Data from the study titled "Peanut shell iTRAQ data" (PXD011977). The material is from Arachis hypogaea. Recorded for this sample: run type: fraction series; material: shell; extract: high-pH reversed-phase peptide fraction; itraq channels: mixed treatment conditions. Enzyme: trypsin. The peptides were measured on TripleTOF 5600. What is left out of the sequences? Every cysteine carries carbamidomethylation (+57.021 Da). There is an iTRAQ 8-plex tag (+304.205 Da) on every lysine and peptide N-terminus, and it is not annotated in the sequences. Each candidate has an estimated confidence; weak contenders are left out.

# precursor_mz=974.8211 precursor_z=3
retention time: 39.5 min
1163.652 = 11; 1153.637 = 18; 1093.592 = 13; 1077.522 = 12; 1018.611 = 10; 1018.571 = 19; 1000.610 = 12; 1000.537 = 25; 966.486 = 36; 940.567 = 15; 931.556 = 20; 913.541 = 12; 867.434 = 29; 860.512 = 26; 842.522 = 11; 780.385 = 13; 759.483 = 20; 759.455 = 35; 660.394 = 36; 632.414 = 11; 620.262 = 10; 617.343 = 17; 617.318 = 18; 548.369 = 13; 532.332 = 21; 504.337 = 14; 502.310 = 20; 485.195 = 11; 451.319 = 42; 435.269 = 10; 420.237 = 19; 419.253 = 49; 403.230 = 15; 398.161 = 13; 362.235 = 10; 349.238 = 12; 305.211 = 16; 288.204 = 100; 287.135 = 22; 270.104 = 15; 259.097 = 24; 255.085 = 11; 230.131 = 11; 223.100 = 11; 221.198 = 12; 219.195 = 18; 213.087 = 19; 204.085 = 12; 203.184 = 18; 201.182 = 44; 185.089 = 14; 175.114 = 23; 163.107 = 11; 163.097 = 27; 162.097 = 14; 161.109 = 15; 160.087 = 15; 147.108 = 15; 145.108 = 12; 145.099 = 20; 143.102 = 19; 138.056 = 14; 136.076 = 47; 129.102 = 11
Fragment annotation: 288.204 = y2, 403.230 = y3, 617.318 = y5, 780.385 = y6, 867.434 = y7, 966.486 = y8, 419.253 = b1, 532.332 = b2, 660.394 = b3, 759.455 = b4, 860.512 = b5, 931.556 = b6, 1018.571 = b7, 1077.522 = y9-NH3, 913.541 = b6-H2O, 1163.652 = b8-H2O, 504.337 = a2, 632.414 = a3, 213.087 = int. PD, 485.195 = int. PDGQS, 136.076 = Imm-Y, 305.211 = intact tag
Match: NLQVTASYPDGQSYQVSYN[Deamidated]VDLR
ID confidence: very likely, 90%
PTMs: deamidation on N19
Chemical formula: C121[13C]7H196N33[15N]O44
Theoretical neutral mass: 2921.4350 Da
Explained intensity: 45%
Bonds covered: 13 of 22
Measured neutral mass: 2921.441 Da
Residues whose order the peaks leave open: Y8-Q15, N19-V20, L22-R23